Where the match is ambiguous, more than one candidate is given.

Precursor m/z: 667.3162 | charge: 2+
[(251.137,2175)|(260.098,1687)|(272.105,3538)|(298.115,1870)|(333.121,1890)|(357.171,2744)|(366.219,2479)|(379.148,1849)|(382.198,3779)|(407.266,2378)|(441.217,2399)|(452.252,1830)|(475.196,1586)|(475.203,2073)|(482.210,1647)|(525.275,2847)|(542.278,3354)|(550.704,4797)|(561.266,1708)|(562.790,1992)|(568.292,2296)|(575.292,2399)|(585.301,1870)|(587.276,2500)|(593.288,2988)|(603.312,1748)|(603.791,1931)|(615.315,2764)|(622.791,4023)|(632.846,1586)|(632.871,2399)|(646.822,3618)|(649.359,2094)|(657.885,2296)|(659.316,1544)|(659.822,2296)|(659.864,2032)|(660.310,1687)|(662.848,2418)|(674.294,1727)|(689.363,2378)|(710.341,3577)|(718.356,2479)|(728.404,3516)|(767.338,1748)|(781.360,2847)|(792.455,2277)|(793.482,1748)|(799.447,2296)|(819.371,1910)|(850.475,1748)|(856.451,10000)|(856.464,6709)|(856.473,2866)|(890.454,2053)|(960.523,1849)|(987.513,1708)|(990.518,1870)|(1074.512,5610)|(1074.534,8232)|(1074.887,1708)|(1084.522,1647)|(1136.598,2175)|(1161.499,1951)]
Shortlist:
* AGMSMGAIYSAFK: near certain, 99%
Modified residues: none
Calculated mass: 1332.6206 Da
Bonds covered: 7 of 12
Taxon: Candidatus Lokiarchaeum
Observed mass: 1332.618 Da
Order not shown by the fragments: A1-M3, S10-K13
Peak assignments: [(452.252, "y4+"), (615.315, "y5+"), (728.404, "y6+"), (799.447, "y7+"), (856.451, "y8+"), (987.513, "y9+"), (1074.534, "y10+"), (622.791, "y12-H2O++")]

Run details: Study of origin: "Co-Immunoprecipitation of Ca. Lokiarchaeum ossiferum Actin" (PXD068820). The sample derives from Candidatus Lokiarchaeum ossiferum. Conditions of this sample: material: formaldehyde-crosslinked cell lysate; treatment: anti-Lokiactin antibody pull-down; extract: immunoprecipitation, on-bead digest. Digestion enzyme: trypsin. Recorded on timsTOF HT.